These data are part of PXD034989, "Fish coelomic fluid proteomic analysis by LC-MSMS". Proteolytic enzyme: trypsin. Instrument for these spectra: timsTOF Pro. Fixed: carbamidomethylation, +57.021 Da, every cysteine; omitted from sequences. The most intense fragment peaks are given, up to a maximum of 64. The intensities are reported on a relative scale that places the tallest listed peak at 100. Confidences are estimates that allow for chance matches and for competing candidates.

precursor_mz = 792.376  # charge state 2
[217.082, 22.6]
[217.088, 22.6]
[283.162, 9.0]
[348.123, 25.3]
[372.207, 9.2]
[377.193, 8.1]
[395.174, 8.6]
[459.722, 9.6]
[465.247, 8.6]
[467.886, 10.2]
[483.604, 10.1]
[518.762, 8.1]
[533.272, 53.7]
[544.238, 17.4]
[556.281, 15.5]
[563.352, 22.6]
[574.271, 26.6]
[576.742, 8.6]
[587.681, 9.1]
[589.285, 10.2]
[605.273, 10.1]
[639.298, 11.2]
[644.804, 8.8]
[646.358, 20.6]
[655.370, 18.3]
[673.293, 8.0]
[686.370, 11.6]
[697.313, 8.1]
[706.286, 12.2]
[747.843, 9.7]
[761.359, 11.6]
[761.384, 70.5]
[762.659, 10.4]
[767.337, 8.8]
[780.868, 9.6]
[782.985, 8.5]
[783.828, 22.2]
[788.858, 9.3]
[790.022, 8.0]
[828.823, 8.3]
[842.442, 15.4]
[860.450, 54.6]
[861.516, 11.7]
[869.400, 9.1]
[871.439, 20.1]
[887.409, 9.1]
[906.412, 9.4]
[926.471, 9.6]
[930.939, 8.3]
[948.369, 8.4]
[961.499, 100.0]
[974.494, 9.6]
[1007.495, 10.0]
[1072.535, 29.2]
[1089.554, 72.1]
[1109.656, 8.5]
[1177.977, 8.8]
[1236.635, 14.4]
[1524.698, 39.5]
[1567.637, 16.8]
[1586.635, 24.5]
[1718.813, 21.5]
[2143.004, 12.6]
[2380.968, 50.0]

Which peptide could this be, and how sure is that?
TDMFQTVDLWEAK
Chance of being right: 99%

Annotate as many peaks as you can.
533.27 (y4), 646.36 (y5), 761.38 (y6), 860.45 (y7), 961.50 (y8), 1089.55 (y9), 1236.64 (y10), 217.08 (b2), 348.12 (b3), 842.44 (y7-18), 1072.54 (y9-17), 706.29 (b6-18), 544.24 (internal DLWE)

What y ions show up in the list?
y4, y5, y6, y7, y8, y9 and y10.

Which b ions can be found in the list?
b2 and b3.

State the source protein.
Transgelin (tagln, A0A8C9ZNT1, Sander lucioperca), residues 114 to 126.